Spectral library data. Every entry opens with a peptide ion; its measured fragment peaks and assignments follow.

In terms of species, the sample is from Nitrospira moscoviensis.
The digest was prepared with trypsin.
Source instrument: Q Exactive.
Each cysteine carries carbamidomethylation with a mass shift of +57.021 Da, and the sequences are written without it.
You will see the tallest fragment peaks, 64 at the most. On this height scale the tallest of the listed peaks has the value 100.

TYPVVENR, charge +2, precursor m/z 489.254
70.066	82	imm P
72.081	32	imm V
72.459	15	?
72.464	25	?
72.470	8	?
73.047	7	?
74.060	16	a1
84.045	10	imm E-18
84.081	55	?
86.097	100	?
91.058	12	?
92.905	10	?
101.071	19	?
102.055	7	imm E
110.071	15	?
112.087	16	imm R-17
115.086	27	?
117.583	9	?
120.081	21	?
127.051	7	?
129.102	63	?
130.086	25	?
136.075	36	imm Y
143.081	33	?
147.112	29	?
153.578	10	?
158.092	22	y1-17
167.055	16	?
169.133	54	?
171.077	9	?
173.128	8	?
175.118	61	y1
186.122	8	?
193.097	10	?
197.128	28	?
201.122	9	?
204.133	40	?
215.114	10	?
237.122	72	a2
272.134	23	y2-17
289.159	16	y2
301.018	13	?
316.476	7	?
357.198	27	y6(2+)
359.165	20	?
363.787	27	?
381.131	14	?
381.797	28	?
408.528	7	?
408.786	15	?
418.993	42	?
426.794	21	?
444.290	10	?
470.338	11	?
471.265	19	?
472.250	23	?
517.270	63	y4
546.275	24	?
616.338	47	y5
659.363	24	?
713.391	38	y6
744.433	11	?
745.454	11	?
836.410	17	?
Posterior probability: 0.99

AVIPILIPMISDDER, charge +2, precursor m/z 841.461
120.080	9	?
129.101	13	?
136.075	27	?
143.117	5	a2
147.112	5	?
153.593	7	?
158.091	5	y1-17
159.091	6	?
171.111	20	b2
173.128	30	?
175.118	12	y1
183.149	42	?
201.122	9	?
204.135	5	?
209.060	7	?
211.143	58	?
216.758	4	?
221.668	6	?
249.158	8	?
277.154	6	?
301.188	6	?
304.160	29	y2
324.226	66	internal-IPI
329.548	5	?
419.187	13	y3
437.313	7	internal-IPIL
450.374	5	?
470.390	5	?
508.346	8	?
523.716	6	?
596.671	6	?
601.073	6	?
607.419	7	b6
753.646	5	?
773.332	6	?
962.421	100	y8
1075.505	17	y9
1188.585	10	y10
1189.604	10	?
1301.666	8	y11
1398.713	24	y12
1400.705	7	?
Posterior probability: 0.99

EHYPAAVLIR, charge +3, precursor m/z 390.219
84.081	9	?
86.097	27	imm L/I
86.581	2	?
86.969	2	?
89.060	3	?
91.057	3	?
91.740	2	?
92.913	3	?
96.945	3	?
104.053	3	?
110.071	9	imm H
111.117	3	?
119.289	2	?
120.081	25	?
121.139	3	?
123.117	8	?
129.054	5	?
129.102	13	?
130.086	5	?
136.075	4	imm Y
143.117	4	?
147.065	5	?
147.112	9	?
149.023	57	?
151.992	2	?
153.594	3	?
158.092	5	y1-17
167.033	13	?
167.055	4	?
175.118	25	y1
184.133	4	?
199.179	4	?
200.400	2	?
202.107	15	?
216.123	9	?
221.099	2	?
223.064	4	?
249.097	8	b2-18
250.153	9	?
253.094	2	?
267.108	15	b2
271.176	4	y2-17
278.152	3	?
285.006	6	?
288.201	16	y2
301.056	5	?
312.173	2	?
355.068	100	?
357.066	3	?
363.073	3	?
373.078	8	?
401.285	25	y3
412.157	4	b3-18
419.234	3	?
426.176	4	?
430.171	21	b3
500.353	11	y4
501.349	3	?
571.386	6	y5
585.371	4	?
623.324	3	?
669.299	3	b6
1070.365	3	?
Posterior probability: 0.99

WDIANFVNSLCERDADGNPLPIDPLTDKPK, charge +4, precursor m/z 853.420
234.123	3	internal-NF-28
244.164	9	y2
256.107	3	?
262.118	3	internal-NF
285.086	17	?
302.112	36	b2
312.190	5	internal-PLT
326.170	24	internal-PID
333.154	7	internal-ANF
345.176	5	internal-TDK
361.186	4	internal-NFV
372.259	11	y3
387.202	3	a3
398.171	4	?
399.737	5	y7(2+)
409.210	3	?
415.196	16	b3
427.217	12	internal-DPLT
432.223	3	internal-ANFV
486.233	4	b4
487.288	4	y4
536.310	5	?
542.247	4	?
555.316	20	?
561.268	3	?
562.320	19	y10(2+)
583.249	10	b5-17
588.332	7	y5
600.273	5	b5
629.264	4	?
637.354	5	internal-PIDPLT
670.342	4	?
702.325	4	?
730.315	8	b6-17
747.360	5	?
752.380	11	?
758.301	4	?
780.466	3	y7-18
798.469	65	y7
829.387	4	b7-17
846.401	3	b7
880.478	14	?
890.348	3	?
913.493	17	y8
918.331	12	?
974.428	3	?
982.926	3	?
1026.586	5	y9
1030.453	4	b9-17
1031.422	9	?
1039.449	7	b18(2+)
1061.428	4	?
1105.616	6	y10-18
1118.445	12	?
1123.630	100	y10
1198.499	3	?
1204.504	3	?
1215.474	3	?
1232.489	21	?
1331.557	13	?
1478.628	8	?
1592.679	7	?
1593.662	7	?
1663.710	7	?
Posterior probability: 0.99

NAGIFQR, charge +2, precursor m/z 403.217
69.070	6	?
70.066	17	?
72.081	8	?
72.328	12	?
84.045	5	imm Q-17
84.081	5	?
86.097	100	imm L/I
87.055	20	a1
88.039	41	?
91.058	10	?
111.117	8	?
113.071	11	?
115.050	6	?
120.081	30	imm F
129.102	8	?
136.075	36	?
141.065	25	?
143.117	7	?
147.112	6	?
149.045	5	?
157.133	32	?
158.092	65	a2
159.092	6	?
167.055	24	?
175.118	54	y1
183.112	5	?
184.071	5	?
185.128	5	?
186.086	35	b2
202.106	12	?
204.133	8	?
209.055	8	?
221.084	12	?
222.084	5	?
223.063	5	?
225.042	55	?
227.021	6	?
239.094	54	?
241.091	7	?
243.108	9	b3
248.033	7	?
252.133	5	?
261.154	8	?
272.170	5	?
276.133	8	?
286.149	8	y2-17
295.102	25	?
299.061	19	?
303.177	9	y2
313.112	7	?
314.113	8	?
351.187	10	?
358.170	5	?
375.196	8	?
386.193	5	?
390.211	6	?
401.285	5	?
433.216	5	y3-17
450.244	34	y3
519.310	6	?
563.328	11	y4
620.349	33	y5
621.343	14	?
701.367	6	?
Posterior probability: 0.99